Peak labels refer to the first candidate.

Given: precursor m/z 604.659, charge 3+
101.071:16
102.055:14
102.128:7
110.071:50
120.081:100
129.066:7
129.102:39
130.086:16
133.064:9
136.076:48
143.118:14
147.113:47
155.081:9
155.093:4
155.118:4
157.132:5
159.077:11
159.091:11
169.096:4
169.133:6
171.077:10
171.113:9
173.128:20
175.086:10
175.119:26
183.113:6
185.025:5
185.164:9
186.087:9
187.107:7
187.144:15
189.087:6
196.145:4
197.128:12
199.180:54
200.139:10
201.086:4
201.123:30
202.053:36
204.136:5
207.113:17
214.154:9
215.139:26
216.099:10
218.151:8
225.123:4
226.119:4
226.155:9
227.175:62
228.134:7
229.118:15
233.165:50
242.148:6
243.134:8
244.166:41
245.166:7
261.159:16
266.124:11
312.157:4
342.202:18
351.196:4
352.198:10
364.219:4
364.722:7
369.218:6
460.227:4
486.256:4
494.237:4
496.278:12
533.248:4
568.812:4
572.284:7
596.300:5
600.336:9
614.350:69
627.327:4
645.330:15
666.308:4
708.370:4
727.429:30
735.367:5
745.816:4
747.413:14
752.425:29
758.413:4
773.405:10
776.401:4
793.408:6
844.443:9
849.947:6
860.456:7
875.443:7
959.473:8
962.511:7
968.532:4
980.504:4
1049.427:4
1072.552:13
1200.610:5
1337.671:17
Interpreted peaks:
m/z 147.113: y1
m/z 244.166: y2
m/z 773.405: y7
m/z 844.443: y8
m/z 959.473: y9
m/z 1072.552: y10
m/z 1200.610: y11
m/z 1337.671: y12
m/z 776.401: y14++
m/z 849.947: y15++
m/z 261.159: b2
m/z 968.532: b8
m/z 129.102: y1-H2O
m/z 130.086: y1-NH3
m/z 226.155: y2-H2O
m/z 233.165: a2
m/z 352.198: int(TIH)
m/z 101.071: imm(Q)
m/z 110.071: imm(H)
m/z 120.081: imm(F)
Best hit: LFTIHQIDASTNNLPK (0.99)
PTMs: none
Calculated mass: 1810.9577 Da
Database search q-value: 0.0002
From protein: E3 ubiquitin-protein ligase SMURF2 (smurf2, A9JRZ0)
Location: 714-729
Species: Danio rerio
Observed mass: 1810.955 Da
Order taken from the database: T3-I4, S10-L14

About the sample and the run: The sample was taken from Danio rerio. Recorded for this sample: material: larval heads. Enzymatic digestion was performed using trypsin. Instrument of acquisition: Q Exactive. Charge deconvolution was applied to those fragments whose charge was readable.